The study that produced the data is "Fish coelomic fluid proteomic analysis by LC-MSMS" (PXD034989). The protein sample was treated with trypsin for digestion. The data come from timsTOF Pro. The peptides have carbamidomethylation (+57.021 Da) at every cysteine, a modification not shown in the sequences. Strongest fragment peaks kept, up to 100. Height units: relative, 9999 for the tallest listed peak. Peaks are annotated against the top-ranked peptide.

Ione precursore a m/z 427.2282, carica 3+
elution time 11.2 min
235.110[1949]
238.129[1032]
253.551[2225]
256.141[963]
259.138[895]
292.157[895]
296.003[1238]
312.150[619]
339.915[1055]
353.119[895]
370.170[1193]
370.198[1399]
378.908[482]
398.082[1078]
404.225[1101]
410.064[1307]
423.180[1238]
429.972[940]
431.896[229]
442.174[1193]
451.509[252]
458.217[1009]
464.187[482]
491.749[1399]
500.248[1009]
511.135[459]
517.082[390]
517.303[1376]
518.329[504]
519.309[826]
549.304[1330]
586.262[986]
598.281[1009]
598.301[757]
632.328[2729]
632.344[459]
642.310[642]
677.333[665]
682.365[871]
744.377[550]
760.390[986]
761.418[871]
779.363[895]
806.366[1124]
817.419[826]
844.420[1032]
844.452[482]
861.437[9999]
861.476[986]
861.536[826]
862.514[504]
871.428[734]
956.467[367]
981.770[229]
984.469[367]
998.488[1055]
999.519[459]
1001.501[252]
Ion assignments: 259.138 = y2-NH3 | 404.225 = y3 | 517.303 = y4 | 632.344 = y5 | 760.390 = y6 | 844.420 = y7-NH3 | 861.437 = y7 | 998.488 = y8
Best candidate: LAPHTQDLQTR
Estimated confidence: 99%
Calculated monoisotopic mass: 1278.6680 Da
Precursor mass error: -4.1 ppm
Explained intensity: 27%
Measured neutral mass: 1278.663 Da
Order taken from the database: L1-P3, Q9-R11